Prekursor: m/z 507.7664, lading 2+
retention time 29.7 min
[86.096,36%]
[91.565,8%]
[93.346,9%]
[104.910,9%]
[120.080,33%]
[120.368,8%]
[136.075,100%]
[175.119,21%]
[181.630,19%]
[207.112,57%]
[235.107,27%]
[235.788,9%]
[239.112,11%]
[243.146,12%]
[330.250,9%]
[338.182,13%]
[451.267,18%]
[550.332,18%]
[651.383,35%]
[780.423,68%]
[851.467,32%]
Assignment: YAETVIYR
Conf.: very high
Calculated monoisotopic mass: 1013.5182 Da
Explained intensity: 77%
Cleavages seen: 7 of 7
Neutral mass: 1013.518 Da
Residues the ladder does not order: none
Ions assigned:
m/z 86.096: imm. L/I
m/z 136.075: imm. Y
m/z 175.119: y1
m/z 207.112: a2
m/z 235.107: b2
m/z 338.182: y2
m/z 451.267: y3
m/z 550.332: y4
m/z 651.383: y5
m/z 780.423: y6
m/z 851.467: y7

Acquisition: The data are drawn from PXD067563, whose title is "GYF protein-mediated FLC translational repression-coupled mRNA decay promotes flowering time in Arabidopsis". The sample was sourced from Arabidopsis thaliana. The sample: material: seedlings; time: 1 week old; genotype: wild type; treatment: GFP-Trap pull-down; extract: GFP-Trap immunoprecipitate, on-bead digest. Proteolysis was carried out with trypsin. Acquired on Orbitrap Eclipse with HCD.